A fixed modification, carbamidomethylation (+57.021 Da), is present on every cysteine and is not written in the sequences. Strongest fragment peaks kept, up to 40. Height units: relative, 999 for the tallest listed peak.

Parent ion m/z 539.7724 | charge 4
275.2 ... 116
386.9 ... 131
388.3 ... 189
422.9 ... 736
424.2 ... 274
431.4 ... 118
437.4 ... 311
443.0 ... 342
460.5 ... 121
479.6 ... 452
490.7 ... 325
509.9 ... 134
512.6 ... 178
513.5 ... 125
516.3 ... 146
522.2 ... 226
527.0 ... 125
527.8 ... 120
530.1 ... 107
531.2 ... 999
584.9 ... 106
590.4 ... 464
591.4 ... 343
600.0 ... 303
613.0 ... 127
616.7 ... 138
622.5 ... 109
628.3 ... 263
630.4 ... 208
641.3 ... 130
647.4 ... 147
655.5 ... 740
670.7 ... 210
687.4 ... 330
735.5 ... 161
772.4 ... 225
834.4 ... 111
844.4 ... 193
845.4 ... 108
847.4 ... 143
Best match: M[Oxidation]REIVHLQTGQCGNQIGAK
Reliability: very high, 99%
Lower-ranked matches: none in contention
Precursor error: -1.0 ppm; Share of listed intensity explained: 40%; Backbone bonds with an ion: 7 of 18; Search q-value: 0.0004; Protein: Tubulin beta chain (CGI_10010163, K1PN21); Location: 1-19; Species: Magallana gigas
Ions assigned: 275.2 is y_3 | 388.3 is y_4 | 516.3 is y_5 | 630.4 is y_6 | 687.4 is y_7 | 847.4 is y_8 | 512.6 is b_8(2+) | 655.5 is b_11(2+) | 437.4 is b_11(3+) | 735.5 is b_12(2+) | 490.7 is b_12(3+) | 509.9 is b_13(3+) | 590.4 is b_15(3+) | 628.3 is b_5-NH3 or b_16(3+) | 670.7 is y_18(3+) or b_18(3+)

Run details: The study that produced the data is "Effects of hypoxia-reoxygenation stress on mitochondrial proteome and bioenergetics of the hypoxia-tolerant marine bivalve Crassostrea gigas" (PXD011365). Source organism: Magallana gigas. Conditions of this sample: material: gill mitochondria; extract: phosphoprotein-enriched mitochondrial proteins. The digestion used trypsin. The fragment scans are low resolution (about ±0.5 m/z).